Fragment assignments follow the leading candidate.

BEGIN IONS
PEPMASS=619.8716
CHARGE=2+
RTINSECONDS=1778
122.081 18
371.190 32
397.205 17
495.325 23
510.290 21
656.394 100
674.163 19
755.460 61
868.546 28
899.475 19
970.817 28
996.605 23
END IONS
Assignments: y6 (656.39), y7 (755.46), y8 (868.55), y9 (996.61), b3 (371.19), internal-PLDA (397.21), internal-PLDAI (510.29)
Best hit: IEQIVPLDAIK
Confidence: 0.90
Modified residues: none
Error: +0.4 ppm
Explained intensity: 73%
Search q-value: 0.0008
Precursor neutral mass: 1237.729 Da

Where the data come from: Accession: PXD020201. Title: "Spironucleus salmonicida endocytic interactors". In terms of species, the sample is from Spironucleus salmonicida. Enzymatic digestion was performed using trypsin. The spectra were recorded on Orbitrap Fusion Lumos.